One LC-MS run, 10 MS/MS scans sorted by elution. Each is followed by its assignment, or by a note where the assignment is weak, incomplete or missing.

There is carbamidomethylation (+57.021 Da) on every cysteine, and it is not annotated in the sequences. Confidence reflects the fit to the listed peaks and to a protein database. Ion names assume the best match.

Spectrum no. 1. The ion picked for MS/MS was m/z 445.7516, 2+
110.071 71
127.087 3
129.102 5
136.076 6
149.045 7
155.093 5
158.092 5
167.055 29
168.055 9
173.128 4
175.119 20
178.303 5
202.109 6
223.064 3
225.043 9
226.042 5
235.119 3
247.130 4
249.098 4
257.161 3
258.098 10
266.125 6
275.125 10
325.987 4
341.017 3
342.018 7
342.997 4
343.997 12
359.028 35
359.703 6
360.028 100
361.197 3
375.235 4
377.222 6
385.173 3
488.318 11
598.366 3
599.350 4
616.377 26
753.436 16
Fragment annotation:
- 175.119: y1 +R
- 375.235: y3 +TV
- 488.318: y4 +L
- 266.125: b2 +QH
- 158.092: y1-NH3
- 257.161: y2-NH3
- 249.098: b2-NH3
- 385.173: b3-H2O
- 110.071: immonium H
Possible peptides: {"QHHLTVR": "moderate", "HHTQIVR": "very weak"}
More than one peptide fits the precursor and some of the fragments.

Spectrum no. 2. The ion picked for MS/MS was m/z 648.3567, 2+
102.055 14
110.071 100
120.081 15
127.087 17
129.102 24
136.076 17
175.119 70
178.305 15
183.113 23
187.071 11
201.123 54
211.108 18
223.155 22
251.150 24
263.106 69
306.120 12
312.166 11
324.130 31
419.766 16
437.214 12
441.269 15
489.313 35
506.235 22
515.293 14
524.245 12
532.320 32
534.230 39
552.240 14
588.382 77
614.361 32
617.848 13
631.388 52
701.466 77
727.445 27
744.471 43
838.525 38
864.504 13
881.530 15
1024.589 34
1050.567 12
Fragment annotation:
- 175.119: y1 +R
- 524.245: b4
- 506.235: b4-H2O
- 102.055: immonium E
- 110.071: immonium H
Possible peptides: {"HEKELEQVKR": "weak", "ATRPGGAARPWR": "very weak"}
More than one peptide fits the precursor and some of the fragments.

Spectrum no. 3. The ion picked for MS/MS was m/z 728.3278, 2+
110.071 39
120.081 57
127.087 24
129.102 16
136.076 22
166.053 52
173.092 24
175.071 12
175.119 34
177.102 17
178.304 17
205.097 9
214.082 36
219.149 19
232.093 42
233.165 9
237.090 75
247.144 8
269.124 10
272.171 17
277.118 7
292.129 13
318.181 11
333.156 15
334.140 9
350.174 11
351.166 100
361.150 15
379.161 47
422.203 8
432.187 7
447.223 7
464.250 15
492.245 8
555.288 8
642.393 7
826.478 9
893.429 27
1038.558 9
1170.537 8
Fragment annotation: nothing assigned
Possible peptides: no peptide assigned

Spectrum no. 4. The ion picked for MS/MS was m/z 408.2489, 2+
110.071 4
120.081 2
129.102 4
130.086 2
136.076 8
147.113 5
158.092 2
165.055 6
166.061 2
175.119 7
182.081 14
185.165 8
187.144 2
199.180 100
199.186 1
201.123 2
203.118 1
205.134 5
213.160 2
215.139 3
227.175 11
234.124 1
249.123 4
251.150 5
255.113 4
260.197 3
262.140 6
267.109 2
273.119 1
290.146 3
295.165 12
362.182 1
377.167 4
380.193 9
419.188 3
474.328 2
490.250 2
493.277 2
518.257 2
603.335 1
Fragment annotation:
- 147.113: y1 +K
- 262.140: y2 +D
- 377.167: y3 +D
- 490.250: y4 +I
- 603.335: y5 +L
- 213.160: b2 +LV
- 129.102: y1-H2O
- 130.086: y1-NH3
- 185.165: a2
Possible peptides: {"LVLIDDK": "strong"}
Modifications: none
Backbone bonds with an ion: 5 of 6

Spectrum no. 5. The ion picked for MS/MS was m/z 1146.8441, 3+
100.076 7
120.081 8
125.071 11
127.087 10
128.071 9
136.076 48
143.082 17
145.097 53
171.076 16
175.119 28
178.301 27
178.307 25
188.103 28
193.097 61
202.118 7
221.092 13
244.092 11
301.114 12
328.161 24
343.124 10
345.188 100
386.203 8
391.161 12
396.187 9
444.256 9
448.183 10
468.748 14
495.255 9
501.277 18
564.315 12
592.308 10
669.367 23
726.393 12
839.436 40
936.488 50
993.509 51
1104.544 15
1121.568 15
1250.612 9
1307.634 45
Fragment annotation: nothing assigned
Possible peptides: none found

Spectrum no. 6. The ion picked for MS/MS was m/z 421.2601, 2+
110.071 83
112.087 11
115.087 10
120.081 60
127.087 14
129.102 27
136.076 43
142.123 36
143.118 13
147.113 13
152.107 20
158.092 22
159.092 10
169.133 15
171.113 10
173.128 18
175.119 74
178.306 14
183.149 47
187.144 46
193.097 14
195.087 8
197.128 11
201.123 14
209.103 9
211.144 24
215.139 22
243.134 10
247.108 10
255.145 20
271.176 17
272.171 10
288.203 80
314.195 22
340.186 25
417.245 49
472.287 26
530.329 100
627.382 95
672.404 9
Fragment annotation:
- 175.119: y1 +R
- 288.203: y2 +L
- 417.245: y3 +E
- 530.329: y4 +L
- 627.382: y5 +P
- 314.195: y5++
- 215.139: b2 +LT
- 158.092: y1-NH3
- 271.176: y2-NH3
- 197.128: b2-H2O
- 187.144: a2
- 183.149: int. PL-CO
- 211.144: int. PL
- 243.134: int. LE
- 340.186: int. PLE
- 112.087: immonium R-NH3
Possible peptides: {"LTPLELR": "strong"}
Modifications: none
Backbone bonds with an ion: 5 of 6

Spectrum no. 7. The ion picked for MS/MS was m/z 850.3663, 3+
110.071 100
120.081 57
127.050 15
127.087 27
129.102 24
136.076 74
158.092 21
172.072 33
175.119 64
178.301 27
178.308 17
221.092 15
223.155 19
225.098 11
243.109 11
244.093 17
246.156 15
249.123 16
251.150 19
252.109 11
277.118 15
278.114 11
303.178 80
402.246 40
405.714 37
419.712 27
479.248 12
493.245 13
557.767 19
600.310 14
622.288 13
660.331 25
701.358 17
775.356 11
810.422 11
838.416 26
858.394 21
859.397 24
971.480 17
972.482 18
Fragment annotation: nothing assigned
Possible peptides: no peptide assigned

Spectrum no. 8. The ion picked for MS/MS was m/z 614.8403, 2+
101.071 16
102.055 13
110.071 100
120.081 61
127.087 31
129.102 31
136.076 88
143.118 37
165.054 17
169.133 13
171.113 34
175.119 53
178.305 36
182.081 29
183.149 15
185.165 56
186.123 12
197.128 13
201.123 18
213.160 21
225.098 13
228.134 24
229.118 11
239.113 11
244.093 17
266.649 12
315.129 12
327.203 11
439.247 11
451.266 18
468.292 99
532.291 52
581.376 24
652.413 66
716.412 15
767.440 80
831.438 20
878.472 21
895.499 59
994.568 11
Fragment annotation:
- 175.119: y1 +R
- 532.291: y4 +PIM[+15.9949]
- 716.412: y6 +AL
- 831.438: y7 +D
- 171.113: b2 +GL
- 468.292: y4-CH4SO
- 581.376: y5-CH4SO
- 652.413: y6-CH4SO
- 767.440: y7-CH4SO
- 895.499: y8-CH4SO
- 994.568: y9-CH4SO
- 143.118: a2
- 101.071: immonium Q
Possible peptides: {"GLVQDALPIM[+15.9949]R": "strong"}
Modifications: oxidation on M10
Backbone bonds with an ion: 5 of 10

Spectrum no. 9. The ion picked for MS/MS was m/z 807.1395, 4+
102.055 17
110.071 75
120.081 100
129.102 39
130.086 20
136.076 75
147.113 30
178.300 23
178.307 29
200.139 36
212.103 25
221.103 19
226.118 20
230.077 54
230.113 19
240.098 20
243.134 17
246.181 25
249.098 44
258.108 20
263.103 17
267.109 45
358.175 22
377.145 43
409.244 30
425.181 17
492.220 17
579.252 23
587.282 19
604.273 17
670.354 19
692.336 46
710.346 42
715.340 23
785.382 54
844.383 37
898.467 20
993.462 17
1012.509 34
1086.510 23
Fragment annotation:
- 147.113: y1 +K
- 246.181: y2 +V
- 409.244: y3 +Y
- 670.354: y5 +NF
- 785.382: y6 +D
- 898.467: y7 +I
- 1012.509: y8 +N
- 267.109: b2 +EH
- 710.346: b6
- 129.102: y1-H2O
- 130.086: y1-NH3
- 249.098: b2-H2O
- 492.220: b4-H2O
- 579.252: b5-H2O
- 692.336: b6-H2O
- 102.055: a1
- 212.103: int. TQ-H2O
- 230.077: int. DN
- 230.113: int. TQ
- 240.098: int. QE-H2O
- 243.134: int. EL
- 258.108: int. QE
- 263.103: int. FD
- 358.175: int. PPY
- 377.145: int. DNF
- 425.181: int. NFY
- 587.282: int. PPYTQ
- 715.340: int. PPYTQQ
- 110.071: immonium H
- 120.081: immonium F
- 136.076: immonium Y
Possible peptides: {"EHKDSLPPYTQQELEFDGVNIDNFYVK": "strong"}
Modifications: none
Backbone bonds with an ion: 9 of 26

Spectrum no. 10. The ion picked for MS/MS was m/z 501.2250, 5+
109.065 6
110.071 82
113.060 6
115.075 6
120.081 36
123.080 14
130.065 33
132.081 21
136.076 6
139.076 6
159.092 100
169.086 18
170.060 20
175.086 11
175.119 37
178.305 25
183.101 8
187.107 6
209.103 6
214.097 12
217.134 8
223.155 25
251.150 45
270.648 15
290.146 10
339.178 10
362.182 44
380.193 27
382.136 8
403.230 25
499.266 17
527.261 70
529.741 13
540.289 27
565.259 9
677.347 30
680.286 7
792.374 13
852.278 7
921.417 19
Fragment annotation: nothing assigned
Possible peptides: unidentified

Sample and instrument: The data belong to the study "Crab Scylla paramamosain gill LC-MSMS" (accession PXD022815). Material from Scylla paramamosain was analysed. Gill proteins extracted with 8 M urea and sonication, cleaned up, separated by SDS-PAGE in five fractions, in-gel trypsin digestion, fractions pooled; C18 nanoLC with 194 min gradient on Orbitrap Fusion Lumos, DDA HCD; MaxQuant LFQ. Protease: trypsin. The peptide ions were fragmented by HCD; the mass spectrometer was Orbitrap Fusion Lumos.